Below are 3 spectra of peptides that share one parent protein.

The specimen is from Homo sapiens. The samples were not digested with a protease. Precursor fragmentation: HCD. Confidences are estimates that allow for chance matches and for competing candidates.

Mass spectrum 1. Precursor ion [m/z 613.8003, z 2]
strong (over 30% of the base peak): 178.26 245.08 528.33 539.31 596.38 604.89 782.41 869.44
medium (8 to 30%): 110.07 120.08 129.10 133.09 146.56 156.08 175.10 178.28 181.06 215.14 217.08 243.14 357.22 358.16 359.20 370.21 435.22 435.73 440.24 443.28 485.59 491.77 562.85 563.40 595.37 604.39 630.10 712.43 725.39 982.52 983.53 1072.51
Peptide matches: {"DELSGWVQRH": 0.99}
Fragment assignments: 110.07 (imm(H)), 156.08 (y1), 215.14 (internal-EL-CO), 217.08 (a2), 243.14 (internal-EL), 245.08 (b2), 358.16 (b3), 435.22 (y7 2+), 440.24 (y3), 491.77 (y8 2+), 539.31 (y4), 725.39 (y5), 782.41 (y6), 869.44 (y7), 982.52 (y8), 983.53 (y8 M+1)

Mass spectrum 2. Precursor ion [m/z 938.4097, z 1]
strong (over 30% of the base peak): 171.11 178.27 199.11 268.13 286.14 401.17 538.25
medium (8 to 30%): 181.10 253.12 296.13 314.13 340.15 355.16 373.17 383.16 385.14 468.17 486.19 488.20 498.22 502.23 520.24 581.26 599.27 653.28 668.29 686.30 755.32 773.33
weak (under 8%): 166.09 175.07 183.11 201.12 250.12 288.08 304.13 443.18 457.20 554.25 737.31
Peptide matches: {"LGDDPTSSF": 0.99}
Fragment assignments: 166.09 (y1), 171.11 (b2), 175.07 (internal-SS), 181.10 (internal-PT-H2O), 199.11 (internal-PT), 253.12 (y2), 286.14 (b3), 288.08 (internal-GDD), 296.13 (internal-DPT-H2O), 314.13 (internal-DPT), 340.15 (y3), 373.17 (a4), 383.16 (b4-H2O), 385.14 (internal-GDDP), 401.17 (b4), 498.22 (b5), 520.24 (y5-H2O), 538.25 (y5), 581.26 (b6-H2O), 599.27 (b6), 653.28 (y6), 668.29 (b7-H2O), 686.30 (b7), 755.32 (b8-H2O), 773.33 (b8)

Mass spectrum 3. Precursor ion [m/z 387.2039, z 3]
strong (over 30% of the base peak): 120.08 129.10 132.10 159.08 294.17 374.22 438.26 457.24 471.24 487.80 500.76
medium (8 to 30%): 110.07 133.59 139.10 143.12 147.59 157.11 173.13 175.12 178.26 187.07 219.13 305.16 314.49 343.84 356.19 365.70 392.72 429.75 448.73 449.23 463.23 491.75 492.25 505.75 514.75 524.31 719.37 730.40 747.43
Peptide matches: {"RHFNRTESL": 0.99}
Fragment assignments: 110.07 (imm(H)), 120.08 (imm(F)), 132.10 (y1), 147.59 (b2 2+), 219.13 (y2), 294.17 (b2), 356.19 (b5 2+), 449.23 (y4), 471.24 (b7 2+), 505.75 (b8-H2O 2+), 514.75 (b8 2+), 719.37 (y6)

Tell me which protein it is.
Cyclic AMP-dependent transcription factor ATF-6 beta (ATF6B, Q99941).

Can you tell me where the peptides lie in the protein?
LGDDPTSSF (136-144), RHFNRTESL (502-510), DELSGWVQRH (514-523).

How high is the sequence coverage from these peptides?
They cover 28 of 703 residues (4%).